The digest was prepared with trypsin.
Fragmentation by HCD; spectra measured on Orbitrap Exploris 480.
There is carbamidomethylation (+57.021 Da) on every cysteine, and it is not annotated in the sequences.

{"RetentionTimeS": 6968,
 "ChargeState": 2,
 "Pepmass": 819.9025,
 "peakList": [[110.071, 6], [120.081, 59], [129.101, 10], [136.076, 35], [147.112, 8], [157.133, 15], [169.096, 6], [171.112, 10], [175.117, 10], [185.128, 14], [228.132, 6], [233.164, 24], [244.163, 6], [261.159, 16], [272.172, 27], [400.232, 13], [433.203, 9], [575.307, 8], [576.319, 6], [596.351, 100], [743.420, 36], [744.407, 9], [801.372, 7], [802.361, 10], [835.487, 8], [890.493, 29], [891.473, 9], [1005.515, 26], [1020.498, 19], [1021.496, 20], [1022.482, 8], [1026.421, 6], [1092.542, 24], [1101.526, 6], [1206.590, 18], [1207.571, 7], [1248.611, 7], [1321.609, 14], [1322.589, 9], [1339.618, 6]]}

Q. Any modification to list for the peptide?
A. No, none.

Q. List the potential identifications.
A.
#1 LGFDNSDFFPVQPR (confidence 0.99)

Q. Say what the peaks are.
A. imm. F = 120.08, b2 = 171.11, y1 = 175.12, y2 = 272.17, y3 = 400.23, b4 = 433.20, y5 = 596.35, y6 = 743.42, y7 = 890.49, y8 = 1005.52, b9-NH3 = 1026.42, y9 = 1092.54, y10 = 1206.59, y11 = 1321.61